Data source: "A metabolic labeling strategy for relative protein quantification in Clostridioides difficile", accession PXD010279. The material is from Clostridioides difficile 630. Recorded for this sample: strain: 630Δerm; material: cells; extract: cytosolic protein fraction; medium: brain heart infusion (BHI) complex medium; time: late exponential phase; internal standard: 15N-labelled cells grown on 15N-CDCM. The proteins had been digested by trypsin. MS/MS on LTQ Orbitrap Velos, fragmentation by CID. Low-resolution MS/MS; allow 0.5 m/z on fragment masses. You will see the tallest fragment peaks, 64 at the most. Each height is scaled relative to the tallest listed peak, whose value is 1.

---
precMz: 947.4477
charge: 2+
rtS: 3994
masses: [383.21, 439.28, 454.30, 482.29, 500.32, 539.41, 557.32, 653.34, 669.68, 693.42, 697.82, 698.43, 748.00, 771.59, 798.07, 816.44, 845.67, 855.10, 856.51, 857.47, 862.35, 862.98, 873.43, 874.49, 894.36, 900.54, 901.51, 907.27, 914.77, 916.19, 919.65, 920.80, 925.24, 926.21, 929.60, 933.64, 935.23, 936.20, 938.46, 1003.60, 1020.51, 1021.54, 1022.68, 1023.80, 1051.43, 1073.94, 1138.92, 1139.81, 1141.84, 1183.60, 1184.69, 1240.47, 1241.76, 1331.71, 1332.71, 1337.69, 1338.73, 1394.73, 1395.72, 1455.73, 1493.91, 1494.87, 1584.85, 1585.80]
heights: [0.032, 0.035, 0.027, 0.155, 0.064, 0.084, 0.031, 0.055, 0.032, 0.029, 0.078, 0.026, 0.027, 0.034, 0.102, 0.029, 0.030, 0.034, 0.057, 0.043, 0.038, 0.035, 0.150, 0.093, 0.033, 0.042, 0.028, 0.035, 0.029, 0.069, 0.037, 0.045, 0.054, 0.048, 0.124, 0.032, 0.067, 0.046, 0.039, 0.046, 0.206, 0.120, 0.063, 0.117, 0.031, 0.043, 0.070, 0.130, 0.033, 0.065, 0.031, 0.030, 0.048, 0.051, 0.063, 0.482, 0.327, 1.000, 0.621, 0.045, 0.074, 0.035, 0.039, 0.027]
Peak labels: 439.28: y3 | 653.34: y5 | 816.44: y6 | 873.43: y7 | 1020.51: y8 | 1183.60: y9 | 1337.69: y11 | 1394.73: y12 | 697.82: y12²⁺ | 798.07: y14²⁺ | 500.32: b5 | 557.32: b6 | 874.49: b9 | 1241.76: b12 | 1455.73: b14 | 1584.85: b15 | 383.21: b4-H2O | 482.29: b5-H2O | 539.41: b6-H2O | 693.42: b8-H2O | 938.46: parent-H2O²⁺ | 1184.69: y9 M+1 | 1338.73: y11 M+1 | 1395.72: y12 M+1 | 1585.80: b15 M+1
First choice: GIETVGPGYFGYDVEYK (99%)
Modified residues: none | Mass error: -1.3 ppm | Matched intensity: 66% | Cleavages seen: 10 of 16 | Source protein: DUF917 domain-containing protein (CD630_17170, Q186S6) | Residues: 335-351 | Observed mass: 1892.881 Da | Stretches of unproven order: G1-E3, T4-V5, P7-G8, D13-V14, Y16-K17